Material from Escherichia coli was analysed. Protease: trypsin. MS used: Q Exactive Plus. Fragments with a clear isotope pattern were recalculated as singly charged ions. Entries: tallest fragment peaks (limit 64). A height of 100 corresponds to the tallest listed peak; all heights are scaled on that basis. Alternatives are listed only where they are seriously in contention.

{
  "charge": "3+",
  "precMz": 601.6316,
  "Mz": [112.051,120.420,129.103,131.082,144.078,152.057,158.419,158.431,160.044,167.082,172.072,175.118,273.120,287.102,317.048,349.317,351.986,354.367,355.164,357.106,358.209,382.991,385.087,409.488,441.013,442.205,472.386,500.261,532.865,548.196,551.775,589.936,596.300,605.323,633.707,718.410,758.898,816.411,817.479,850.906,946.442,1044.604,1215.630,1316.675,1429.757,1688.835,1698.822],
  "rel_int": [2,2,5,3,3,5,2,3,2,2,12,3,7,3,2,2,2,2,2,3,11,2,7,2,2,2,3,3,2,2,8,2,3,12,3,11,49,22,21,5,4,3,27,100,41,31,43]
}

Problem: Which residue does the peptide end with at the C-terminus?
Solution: That is arginine (R).

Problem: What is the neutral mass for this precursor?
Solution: 1801.873 Da. Working: subtract the proton mass 1.00728 from the m/z, then multiply by 3.

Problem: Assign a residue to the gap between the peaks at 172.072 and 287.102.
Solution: The observed gap, 115.030, agrees with the residue mass of aspartate (D), 115.027.

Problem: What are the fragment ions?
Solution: a2 = 144.078, b2 = 172.072, y1 = 175.118, b3 = 287.102, b4-NH3 = 357.106, y10++ = 551.775, y14++ = 758.898, y15++ = 816.411, y9 = 946.442, y11 = 1215.630, y12 = 1316.675, y13 = 1429.757, y16 = 1688.835

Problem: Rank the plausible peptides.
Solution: NGDSLTLRPEGTAGC(cam)VR
Match confidence: 0.99

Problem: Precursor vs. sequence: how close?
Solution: Calculated m/z: 601.6320; error: -0.6 ppm.